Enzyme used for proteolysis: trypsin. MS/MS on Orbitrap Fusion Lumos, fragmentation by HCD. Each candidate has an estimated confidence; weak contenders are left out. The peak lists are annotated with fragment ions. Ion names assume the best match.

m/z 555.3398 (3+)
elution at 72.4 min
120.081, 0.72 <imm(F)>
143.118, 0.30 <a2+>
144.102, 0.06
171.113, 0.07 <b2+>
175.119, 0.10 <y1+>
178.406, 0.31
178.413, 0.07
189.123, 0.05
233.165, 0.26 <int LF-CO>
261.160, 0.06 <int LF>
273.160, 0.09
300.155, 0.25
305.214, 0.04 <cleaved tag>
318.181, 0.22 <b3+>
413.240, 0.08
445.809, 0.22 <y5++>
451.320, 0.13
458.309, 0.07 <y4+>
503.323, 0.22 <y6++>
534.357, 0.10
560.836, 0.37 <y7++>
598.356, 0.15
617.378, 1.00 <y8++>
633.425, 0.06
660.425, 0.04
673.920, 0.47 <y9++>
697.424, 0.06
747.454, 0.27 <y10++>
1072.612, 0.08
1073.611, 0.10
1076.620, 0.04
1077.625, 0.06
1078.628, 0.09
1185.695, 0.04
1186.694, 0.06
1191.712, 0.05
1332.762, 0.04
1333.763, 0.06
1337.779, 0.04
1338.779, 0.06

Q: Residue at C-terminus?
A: Arginine, written R.

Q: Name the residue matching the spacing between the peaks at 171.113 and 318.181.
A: With a residue mass of 147.068, phenylalanine (F) matches the gap of 147.068.

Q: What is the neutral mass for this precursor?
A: Multiplying (m/z − 1.00728) by 3 gives a neutral mass of 1662.998 Da.

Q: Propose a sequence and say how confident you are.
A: {"GLFIIDDK(tmtpro)GILR": 0.99}

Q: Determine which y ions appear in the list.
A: y1, y4, y5, y6, y7, y8, y9 and y10.

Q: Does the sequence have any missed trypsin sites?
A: 1 left uncut: after K8.

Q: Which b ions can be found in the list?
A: b2 and b3.

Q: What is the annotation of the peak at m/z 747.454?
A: For m/z 747.454, the assignment is y10++: the last 10 residues (FIIDDKGILR), charge 2+.